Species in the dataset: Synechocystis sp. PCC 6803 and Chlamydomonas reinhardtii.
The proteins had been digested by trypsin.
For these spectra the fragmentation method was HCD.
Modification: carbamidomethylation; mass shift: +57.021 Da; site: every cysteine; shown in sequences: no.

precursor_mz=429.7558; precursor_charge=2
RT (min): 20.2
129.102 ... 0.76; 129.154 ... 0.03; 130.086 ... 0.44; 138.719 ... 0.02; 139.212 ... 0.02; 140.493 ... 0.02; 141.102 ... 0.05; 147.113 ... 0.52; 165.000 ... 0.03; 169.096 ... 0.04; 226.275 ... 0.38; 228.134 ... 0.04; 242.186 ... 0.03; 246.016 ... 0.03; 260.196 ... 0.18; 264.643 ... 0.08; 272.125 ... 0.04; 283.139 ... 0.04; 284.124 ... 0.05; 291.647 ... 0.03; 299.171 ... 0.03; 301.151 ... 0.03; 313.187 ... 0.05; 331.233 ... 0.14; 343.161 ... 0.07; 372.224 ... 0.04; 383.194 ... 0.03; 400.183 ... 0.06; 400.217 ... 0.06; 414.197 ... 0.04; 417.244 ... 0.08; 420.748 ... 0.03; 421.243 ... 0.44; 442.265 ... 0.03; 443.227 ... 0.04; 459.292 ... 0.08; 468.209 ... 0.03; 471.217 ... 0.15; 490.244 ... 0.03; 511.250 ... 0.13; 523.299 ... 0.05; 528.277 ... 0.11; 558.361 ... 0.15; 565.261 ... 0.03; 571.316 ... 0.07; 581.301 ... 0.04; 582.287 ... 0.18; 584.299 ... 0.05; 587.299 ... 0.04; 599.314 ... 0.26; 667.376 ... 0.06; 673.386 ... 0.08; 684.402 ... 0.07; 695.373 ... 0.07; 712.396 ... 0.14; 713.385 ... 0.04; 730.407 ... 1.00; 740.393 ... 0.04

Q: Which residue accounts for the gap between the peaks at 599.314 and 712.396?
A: They sit 113.082 apart, and that matches leucine or isoleucine (L/I) (residue mass 113.084).

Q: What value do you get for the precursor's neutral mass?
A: Evaluating 2 × (m/z − 1.00728) gives 857.497 Da.

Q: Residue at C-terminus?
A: Lysine [K].

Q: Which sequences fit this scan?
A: KGDVQALK
Conf.: 99%
Other contenders: none close

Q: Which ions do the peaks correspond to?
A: 129.102 (y1-H2O); 130.086 (y1-NH3); 147.113 (y1); 169.096 (b2-NH3); 228.134 (internal VQ); 242.186 (y2-H2O); 260.196 (y2); 264.643 (b5++); 272.125 (internal GDV); 283.139 (b3-H2O); 284.124 (b3-NH3); 291.647 (b6-NH3++); 299.171 (internal VQA); 301.151 (b3); 313.187 (internal QAL); 331.233 (y3); 343.161 (internal DVQ); 372.224 (a4); 383.194 (b4-NH3); 400.183 (internal GDVQ); 400.217 (b4); 414.197 (internal DVQA); 420.748 (precursor-H2O++); 421.243 (precursor-NH3++); 442.265 (y4-NH3); 459.292 (y4); 511.250 (b5-NH3); 528.277 (b5); 558.361 (y5); 571.316 (a6); 581.301 (b6-H2O); 582.287 (b6-NH3); 599.314 (b6); 673.386 (y6); 684.402 (a7); 695.373 (b7-NH3); 712.396 (b7); 713.385 (y7-NH3); 730.407 (y7)